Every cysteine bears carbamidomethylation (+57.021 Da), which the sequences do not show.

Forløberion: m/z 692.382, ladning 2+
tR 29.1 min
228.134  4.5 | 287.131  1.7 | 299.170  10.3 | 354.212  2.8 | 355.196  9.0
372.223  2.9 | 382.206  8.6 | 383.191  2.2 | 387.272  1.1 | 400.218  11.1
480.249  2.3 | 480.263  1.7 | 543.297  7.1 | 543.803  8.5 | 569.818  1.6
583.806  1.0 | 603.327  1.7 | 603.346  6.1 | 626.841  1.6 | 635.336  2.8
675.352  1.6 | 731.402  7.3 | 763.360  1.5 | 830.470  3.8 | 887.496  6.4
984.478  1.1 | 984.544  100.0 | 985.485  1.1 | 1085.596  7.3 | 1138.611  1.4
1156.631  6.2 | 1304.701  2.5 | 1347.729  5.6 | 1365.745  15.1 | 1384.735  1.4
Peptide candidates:
1. LNATPGVQSELVR 99%
Modified residues: none; Elemental formula: C59H102N18O20; Calculated mass: 1382.7518 Da; Cleavages seen: 8 of 12; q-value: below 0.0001; From protein: Glycosyltransferase (CCNA_01066, A0A0H3C6E6); Residues: 28-40; Neutral mass: 1382.749 Da; Order taken from the database: L1-N2, S9-E10, L11-R13
Interpreted peaks: b2 at 228.134, b3 at 299.170, TPGV internal at 355.196, a4 at 372.223, b4-H2O at 382.206, b4-NH3 at 383.191, y3 at 387.272, b4 at 400.218, b5-NH3 at 480.249, y10++ at 543.297, y10++ iso1 at 543.803, y11-H2O++ at 569.818, y5 at 603.346, y12-H2O++ at 626.841, y6 at 731.402, y7 at 830.470, y8 at 887.496, y9 at 984.544, y10 at 1085.596, y11-H2O at 1138.611, y11 at 1156.631

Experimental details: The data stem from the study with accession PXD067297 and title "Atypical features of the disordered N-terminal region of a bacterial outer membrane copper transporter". The biological source of the sample is Caulobacter vibrioides NA1000. Recorded for this sample: strain: NA1000; medium: PYE. Proteolytic enzyme: trypsin. Acquisition instrument: timsTOF Pro.